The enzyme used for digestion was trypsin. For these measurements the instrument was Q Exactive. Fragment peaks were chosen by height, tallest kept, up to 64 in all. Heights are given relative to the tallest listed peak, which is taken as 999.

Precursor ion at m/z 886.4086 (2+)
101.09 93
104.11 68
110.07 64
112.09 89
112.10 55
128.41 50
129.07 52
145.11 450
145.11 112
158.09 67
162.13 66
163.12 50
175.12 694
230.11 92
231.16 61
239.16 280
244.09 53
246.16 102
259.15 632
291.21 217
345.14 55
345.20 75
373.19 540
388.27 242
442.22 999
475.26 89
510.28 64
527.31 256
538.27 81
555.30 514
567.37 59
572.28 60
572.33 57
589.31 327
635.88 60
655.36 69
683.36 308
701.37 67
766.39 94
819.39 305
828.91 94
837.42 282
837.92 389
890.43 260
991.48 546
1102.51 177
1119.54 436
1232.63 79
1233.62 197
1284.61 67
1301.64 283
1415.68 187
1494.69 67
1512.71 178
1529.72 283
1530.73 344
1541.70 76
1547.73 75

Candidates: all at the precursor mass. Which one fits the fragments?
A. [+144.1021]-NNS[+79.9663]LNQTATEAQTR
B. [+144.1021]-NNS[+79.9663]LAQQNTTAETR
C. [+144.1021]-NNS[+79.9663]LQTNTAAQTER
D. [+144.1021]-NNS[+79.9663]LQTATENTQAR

Choice D ([+144.1021]-NNS[+79.9663]LQTATENTQAR).

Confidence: 99%
Identified fragments:
- y1, 175.12
- y2, 246.16
- y4, 475.26
- y5, 589.31
- y7, 819.39
- y8, 890.43
- y9, 991.48
- y10, 1119.54
- y11, 1232.63
- b1, 259.15
- b2, 373.19
- y1-NH3, 158.09
- y5-NH3, 572.28
- y10-NH3, 1102.51
- y12-H3PO4, 1301.64
- y13-H3PO4, 1415.68
- b3-H3PO4, 442.22
- b4-H3PO4, 555.30
- b5-H3PO4, 683.36
- a1, 231.16
- a2, 345.20
- precursor-H3PO4^2, 837.42
- internal QT, 230.11
- internal EN, 244.09
- internal TEN, 345.14
- imm. R-NH3, 112.09
- cleaved tag, 145.11
- precursor-H3PO4^2+i, 837.92